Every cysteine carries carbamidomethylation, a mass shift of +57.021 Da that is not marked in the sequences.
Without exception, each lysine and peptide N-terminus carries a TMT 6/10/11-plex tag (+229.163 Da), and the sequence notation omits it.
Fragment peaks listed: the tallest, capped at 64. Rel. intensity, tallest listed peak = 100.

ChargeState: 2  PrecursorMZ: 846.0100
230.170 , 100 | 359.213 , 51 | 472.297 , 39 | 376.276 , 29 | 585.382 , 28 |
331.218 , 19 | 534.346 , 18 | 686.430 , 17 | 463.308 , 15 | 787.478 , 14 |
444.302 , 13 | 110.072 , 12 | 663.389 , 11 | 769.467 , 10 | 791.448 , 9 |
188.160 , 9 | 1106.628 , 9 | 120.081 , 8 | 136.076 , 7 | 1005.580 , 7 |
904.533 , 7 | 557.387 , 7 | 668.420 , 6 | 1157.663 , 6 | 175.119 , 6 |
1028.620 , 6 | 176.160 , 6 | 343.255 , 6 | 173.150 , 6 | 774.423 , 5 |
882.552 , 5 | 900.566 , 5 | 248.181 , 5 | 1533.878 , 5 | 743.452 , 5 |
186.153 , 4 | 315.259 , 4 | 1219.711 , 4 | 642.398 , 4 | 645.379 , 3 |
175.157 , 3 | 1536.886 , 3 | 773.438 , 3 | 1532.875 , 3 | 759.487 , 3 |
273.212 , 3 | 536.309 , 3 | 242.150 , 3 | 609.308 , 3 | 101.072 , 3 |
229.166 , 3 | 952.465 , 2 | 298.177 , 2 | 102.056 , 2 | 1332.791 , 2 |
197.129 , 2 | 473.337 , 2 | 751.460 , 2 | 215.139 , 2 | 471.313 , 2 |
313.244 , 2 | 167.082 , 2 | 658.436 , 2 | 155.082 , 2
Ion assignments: y1 +K at 376.276; y2 +S at 463.308; y3 +A at 534.346; y4 +E at 663.389; y5 +Q at 791.448; y6 +L at 904.533; y7 +T at 1005.580; y8 +T at 1106.628; y9 +L at 1219.711; y10 +L at 1332.791; b1 +E at 359.213; b2 +L at 472.297; b3 +L at 585.382; b4 +T at 686.430; b5 +T at 787.478; b6 +L at 900.566; b7 +Q at 1028.620; b8 +E at 1157.663; y4-H2O at 645.379; y5-H2O at 773.438; y5-NH3 at 774.423; b4-H2O at 668.420; b5-H2O at 769.467; b6-H2O at 882.552; a1 at 331.218; a2 at 444.302; a3 at 557.387; a4 at 658.436; a5 at 759.487; internal LT-H2O at 197.129; internal LT at 215.139; internal LQ at 242.150; immonium Q at 101.072; immonium E at 102.056; tag ion at 230.170
Suggested sequence: ELLTTLQEASK - 99%
Calculated mass: 1689.9918 Da
Precursor error: +8.0 ppm
Matched intensity: 79%
Backbone bonds with an ion: 10 of 10
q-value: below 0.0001
From protein: Tetratricopeptide repeat protein 38 (Ttc38, A3KMP2)
Position in protein: 347-357
Organism: Mus musculus
Stretches of unproven order: none

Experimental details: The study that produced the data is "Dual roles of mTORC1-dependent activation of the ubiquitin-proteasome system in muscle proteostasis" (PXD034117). Species: Mus musculus. Proteolytic enzyme: trypsin. Spectra from Q Exactive HF.